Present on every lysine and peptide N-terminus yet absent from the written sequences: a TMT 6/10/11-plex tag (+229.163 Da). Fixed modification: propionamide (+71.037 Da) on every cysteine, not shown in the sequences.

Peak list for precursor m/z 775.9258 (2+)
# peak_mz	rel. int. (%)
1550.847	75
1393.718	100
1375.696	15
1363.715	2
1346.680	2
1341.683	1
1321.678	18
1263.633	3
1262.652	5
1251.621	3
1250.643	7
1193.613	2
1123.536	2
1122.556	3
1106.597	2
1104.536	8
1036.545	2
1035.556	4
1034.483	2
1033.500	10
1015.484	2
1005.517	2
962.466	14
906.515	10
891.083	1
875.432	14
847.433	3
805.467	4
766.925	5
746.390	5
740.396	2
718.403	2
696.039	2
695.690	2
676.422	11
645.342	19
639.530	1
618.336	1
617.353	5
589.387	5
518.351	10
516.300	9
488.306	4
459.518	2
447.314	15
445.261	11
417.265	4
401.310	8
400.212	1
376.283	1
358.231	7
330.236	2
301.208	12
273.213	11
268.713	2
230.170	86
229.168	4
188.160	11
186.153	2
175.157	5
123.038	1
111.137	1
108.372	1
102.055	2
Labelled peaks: y2 at 447.314, y3 at 518.351, y4 at 589.387, y5 at 676.422, y6 at 805.467, y7 at 906.515, y8 at 1035.556, y9 at 1106.597, y10 at 1193.613, y11 at 1250.643, b1 at 301.208, b2 at 358.231, b3 at 445.261, b4 at 516.300, b5 at 645.342, b6 at 746.390, b7 at 875.432, b8 at 962.466, b9 at 1033.500, b10 at 1104.536, b9-H2O at 1015.484, a1 at 273.213, a2 at 330.236, a3 at 417.265, a4 at 488.306, a7 at 847.433, p-H2O²⁺ at 766.925, p at 1550.847, imm E at 102.055, intact tag at 230.170
Possible identities:
1. AGSAETESAAKA (confident)
Molecular formula: C59[13C]8H113N15[15N]2O24
Calculated mass: 1549.8353 Da
Precursor mass error: +1.1 ppm
Source protein: Neuromodulin (Gap43, P06837)
Protein positions: 126-137
Organism: Mus musculus
Order taken from the database: K11-A12

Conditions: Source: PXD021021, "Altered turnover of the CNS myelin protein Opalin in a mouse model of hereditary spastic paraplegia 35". Organism: Mus musculus. Conditions of this sample: material: brain myelin; mixed conditions: wild type and FA2H knockout at 6, 13 and 17 months. Protease: trypsin. The measurements were made on LTQ Orbitrap Velos. Fragments with a clear isotope pattern were recalculated as singly charged ions.